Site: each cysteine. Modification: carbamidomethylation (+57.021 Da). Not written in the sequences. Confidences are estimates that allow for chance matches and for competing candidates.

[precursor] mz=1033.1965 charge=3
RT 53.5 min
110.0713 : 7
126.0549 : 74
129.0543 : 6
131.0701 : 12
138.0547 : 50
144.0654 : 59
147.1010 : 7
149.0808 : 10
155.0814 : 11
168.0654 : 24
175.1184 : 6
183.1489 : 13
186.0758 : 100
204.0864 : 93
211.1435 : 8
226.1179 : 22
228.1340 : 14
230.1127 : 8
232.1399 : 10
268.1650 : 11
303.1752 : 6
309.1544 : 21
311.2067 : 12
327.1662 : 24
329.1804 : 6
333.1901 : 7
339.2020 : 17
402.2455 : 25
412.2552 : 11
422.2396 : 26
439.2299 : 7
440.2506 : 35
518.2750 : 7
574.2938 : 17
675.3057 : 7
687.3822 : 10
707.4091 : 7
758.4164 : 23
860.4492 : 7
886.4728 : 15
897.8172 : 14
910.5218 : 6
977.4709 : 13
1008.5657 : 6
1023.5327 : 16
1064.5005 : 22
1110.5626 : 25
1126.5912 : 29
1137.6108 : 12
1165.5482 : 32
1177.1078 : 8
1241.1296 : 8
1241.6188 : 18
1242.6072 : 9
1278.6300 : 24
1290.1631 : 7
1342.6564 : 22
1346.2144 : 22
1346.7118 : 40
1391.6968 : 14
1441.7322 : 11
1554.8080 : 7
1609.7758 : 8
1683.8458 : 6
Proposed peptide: LPGATPGLTTVEIVTMSHQALGDVAGR and O-linked sugar of composition HexNAc2 (+406.159 Da), position not fixed by the fragments
Probability correct: 90%
Next best: none
Observed mass: 3096.568 Da
Fragment annotation: 110.0713 = immonium H, 138.0547 = HexNAc fragment oxonium, 144.0654 = HexNAc fragment oxonium, 155.0814 = int PG, 168.0654 = HexNAc-2H2O oxonium, 175.1184 = y1, 183.1489 = a2, 186.0758 = HexNAc-H2O oxonium, 204.0864 = HexNAc oxonium, 211.1435 = b2, 226.1179 = int PGA, 228.1340 = int VAG, 230.1127 = int GAT, 232.1399 = y2, 268.1650 = b3, 303.1752 = y3, 311.2067 = a4, 327.1662 = int PGAT, 339.2020 = b4, 402.2455 = y4, 412.2552 = a5, 422.2396 = b5-H2O, 440.2506 = b5, 574.2938 = y6, 687.3822 = y7, 707.4091 = b8, 758.4164 = y8, 886.4728 = y9, 897.8172 = Y0 3+, 1008.5657 = b11, 1023.5327 = y10, 1110.5626 = y11, 1126.5912 = y22 2+, 1137.6108 = b12, 1177.1078 = y23 2+, 1241.1296 = y25 2+, 1241.6188 = y12, 1342.6564 = y13, 1346.2144 = Y0 2+, 1346.7118 = Y0 2+ isotope, 1441.7322 = y14, 1554.8080 = y15, 1683.8458 = y16

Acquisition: Source species: Homo sapiens. Conditions of this sample: material: cultured cells incubated with human plasma; treatment: human plasma and biotin (TurboID proximity labeling); extract: streptavidin pull-down of biotinylated proteins. The digesting enzyme was trypsin. The instrument was Q Exactive, and the fragmentation method was HCD.